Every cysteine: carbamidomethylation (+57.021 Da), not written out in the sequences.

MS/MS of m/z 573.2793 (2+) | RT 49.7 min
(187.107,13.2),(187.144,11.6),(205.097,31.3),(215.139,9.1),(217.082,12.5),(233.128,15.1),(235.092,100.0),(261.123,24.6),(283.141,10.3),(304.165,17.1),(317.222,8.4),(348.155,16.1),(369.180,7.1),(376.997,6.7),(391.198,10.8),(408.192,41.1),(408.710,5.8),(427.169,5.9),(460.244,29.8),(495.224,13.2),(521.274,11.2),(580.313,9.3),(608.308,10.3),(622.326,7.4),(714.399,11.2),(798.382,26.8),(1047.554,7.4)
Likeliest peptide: GFVSPYFITD
Posterior probability: 99%
Next best: none found
Modified residues: none
Calculated monoisotopic mass: 1144.5441 Da
Explained intensity: 76%
Backbone bonds with an ion: 5 of 9
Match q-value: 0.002
Protein match: Mitochondrial heat shock protein 60-like protein (CTHT_0006080, G0RYB3)
Precursor neutral mass: 1144.544 Da
Specificity: one end was not made by the enzyme
Ions assigned: int VS = 187.107, int IT-CO = 187.144, b(2) = 205.097, int IT = 215.139, y(2)-H2O = 217.082, int PY-CO = 233.128, y(2) = 235.092, int PY = 261.123, b(3) = 304.165, int SPY = 348.155, b(4) = 391.198, int PYF = 408.192, int SPYF = 495.224, int PYFI = 521.274, int PYFIT = 622.326, b(7) = 798.382

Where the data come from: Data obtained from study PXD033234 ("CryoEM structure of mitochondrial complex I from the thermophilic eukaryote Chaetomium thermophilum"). Organism of origin: Thermochaetoides thermophila. Experimental condition: material: purified mitochondrial complex I. Digest: trypsin. Acquired on Orbitrap Fusion Lumos with HCD.